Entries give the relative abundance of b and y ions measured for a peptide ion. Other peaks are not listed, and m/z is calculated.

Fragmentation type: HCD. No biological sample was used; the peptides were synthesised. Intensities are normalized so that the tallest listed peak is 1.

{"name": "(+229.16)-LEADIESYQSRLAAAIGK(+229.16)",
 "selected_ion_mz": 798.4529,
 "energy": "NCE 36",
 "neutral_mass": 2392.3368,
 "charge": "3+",
 "mz": [868.499, 658.361, 747.435, 433.297, 1026.052, 900.488, 343.254, 961.531, 472.297, 688.456, 759.493, 617.418, 546.381, 872.577, 761.391, 987.520, 771.445, 926.012, 376.276, 924.489, 981.031, 1150.583, 543.334, 811.957, 888.970, 817.933, 853.452, 1009.541, 1278.641, 558.359, 703.919, 622.388, 1365.674, 514.843, 1115.710, 1493.864, 1622.906, 1243.768],
 "intensity": [1.000, 0.970, 0.660, 0.560, 0.500, 0.450, 0.420, 0.420, 0.400, 0.380, 0.350, 0.330, 0.300, 0.280, 0.260, 0.260, 0.230, 0.200, 0.180, 0.180, 0.170, 0.170, 0.140, 0.140, 0.080, 0.070, 0.070, 0.070, 0.070, 0.060, 0.060, 0.040, 0.040, 0.030, 0.030, 0.030, 0.030, 0.020],
 "ion": ["y14²⁺", "b4", "y12²⁺", "y2", "y17²⁺", "b6", "b1", "y16²⁺", "b2", "y5", "y6", "y4", "y3", "y7", "b11²⁺", "b7", "b5", "y15²⁺", "y1", "b15²⁺", "b16²⁺", "b8", "b3", "y13²⁺", "b14²⁺", "b12²⁺", "b13²⁺", "b17²⁺", "b9", "y9²⁺", "y11²⁺", "y10²⁺", "b10", "y8²⁺", "y9", "y12", "y13", "y10"]}

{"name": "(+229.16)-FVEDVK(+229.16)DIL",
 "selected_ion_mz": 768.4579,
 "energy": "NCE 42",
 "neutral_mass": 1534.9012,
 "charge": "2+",
 "mz": [720.377, 646.369, 377.239, 476.307, 605.350, 816.539, 819.445, 717.471, 1060.609, 588.855, 931.566, 1159.677],
 "intensity": [1.000, 0.850, 0.750, 0.330, 0.280, 0.260, 0.230, 0.210, 0.120, 0.090, 0.060, 0.060],
 "ion": ["b4", "b7²⁺", "b1", "b2", "b3", "y5", "b5", "y4", "y7", "b6²⁺", "y6", "y8"]}

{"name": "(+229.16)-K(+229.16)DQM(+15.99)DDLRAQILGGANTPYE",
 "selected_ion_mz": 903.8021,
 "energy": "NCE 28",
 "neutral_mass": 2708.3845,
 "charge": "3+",
 "mz": [408.177, 1151.615, 311.124, 351.731, 1101.091, 894.988, 509.224, 604.305, 702.455, 951.530, 774.416, 546.792, 1044.070, 1092.576, 838.446, 1008.551, 148.060, 587.428, 738.898, 1207.603, 808.347],
 "intensity": [1.000, 0.330, 0.220, 0.160, 0.150, 0.140, 0.120, 0.120, 0.070, 0.070, 0.060, 0.050, 0.050, 0.050, 0.040, 0.040, 0.030, 0.030, 0.030, 0.030, 0.020],
 "ion": ["y3", "b17²⁺", "y2", "b2²⁺", "b16²⁺", "b11²⁺", "y4", "b6²⁺", "b2", "b12²⁺", "b9²⁺", "b5²⁺", "b15²⁺", "b5", "b10²⁺", "b14²⁺", "y1", "b1", "b8²⁺", "b6", "y8"]}

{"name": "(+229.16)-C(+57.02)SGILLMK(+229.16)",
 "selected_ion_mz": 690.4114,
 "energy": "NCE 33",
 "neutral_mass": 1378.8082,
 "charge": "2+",
 "mz": [376.276, 760.422, 647.338, 733.484, 507.316, 873.507, 620.400, 390.201, 534.254, 990.622, 477.233, 903.590, 1004.547, 846.568],
 "intensity": [1.000, 0.900, 0.890, 0.830, 0.800, 0.740, 0.710, 0.680, 0.370, 0.350, 0.340, 0.340, 0.280, 0.110],
 "ion": ["y1", "b5", "b4", "y4", "y2", "b6", "y3", "b1", "b3", "y7", "b2", "y6", "b7", "y5"]}

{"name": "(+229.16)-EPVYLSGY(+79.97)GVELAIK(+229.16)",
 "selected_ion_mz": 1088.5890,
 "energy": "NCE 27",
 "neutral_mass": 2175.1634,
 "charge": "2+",
 "mz": [359.213, 376.276, 909.486, 555.334, 831.481, 1817.965, 489.360, 718.397, 560.397, 1345.697, 673.481, 918.513, 1258.665, 1458.781, 1621.844, 802.524, 1800.902, 958.613, 1687.818, 1374.654, 1503.697, 1616.781, 975.535, 1218.565, 1201.643, 456.266],
 "intensity": [1.000, 0.540, 0.320, 0.300, 0.280, 0.250, 0.230, 0.230, 0.210, 0.190, 0.150, 0.130, 0.120, 0.120, 0.100, 0.090, 0.090, 0.070, 0.060, 0.050, 0.050, 0.050, 0.040, 0.040, 0.030, 0.020],
 "ion": ["b1", "y1", "y14²⁺", "b3", "b5", "y14", "y2", "b4", "y3", "y10", "y4", "b6", "y9", "y11", "y12", "y5", "b14", "y7", "b13", "b10", "b11", "b12", "b7", "b8", "y8", "b2"]}

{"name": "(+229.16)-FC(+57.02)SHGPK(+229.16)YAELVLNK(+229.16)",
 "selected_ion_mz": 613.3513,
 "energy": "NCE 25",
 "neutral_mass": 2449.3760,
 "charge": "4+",
 "mz": [616.667, 583.645, 490.319, 603.403, 654.362, 545.950, 924.498, 874.963, 376.276, 702.471, 302.205, 692.376, 502.936, 381.184, 818.421, 845.519, 409.694, 817.008, 479.257, 761.360, 815.555, 351.739, 753.900, 944.598, 981.040],
 "intensity": [1.000, 0.559, 0.485, 0.485, 0.441, 0.206, 0.162, 0.132, 0.103, 0.103, 0.088, 0.088, 0.074, 0.059, 0.059, 0.059, 0.044, 0.044, 0.029, 0.029, 0.029, 0.015, 0.015, 0.015, 0.015],
 "ion": ["b12³⁺", "b11³⁺", "y2", "y3", "b13³⁺", "b10³⁺", "b12²⁺", "b11²⁺", "y1", "y4", "y3²⁺", "b14³⁺", "b9³⁺", "b4²⁺", "b10²⁺", "y11²⁺", "b5²⁺", "y10²⁺", "b8³⁺", "b4", "y5", "y4²⁺", "b9²⁺", "y6", "b13²⁺"]}

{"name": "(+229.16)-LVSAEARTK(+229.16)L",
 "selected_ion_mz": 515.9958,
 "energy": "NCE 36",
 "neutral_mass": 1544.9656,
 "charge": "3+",
 "mz": [409.276, 729.434, 600.392, 602.367, 590.407, 343.254, 442.323, 478.790, 489.360, 529.355, 800.472, 552.832],
 "intensity": [1.000, 0.360, 0.160, 0.160, 0.120, 0.080, 0.080, 0.080, 0.080, 0.080, 0.080, 0.040],
 "ion": ["y5²⁺", "b5", "b4", "y9²⁺", "y3", "b1", "b2", "b7²⁺", "y2", "b3", "b6", "y8²⁺"]}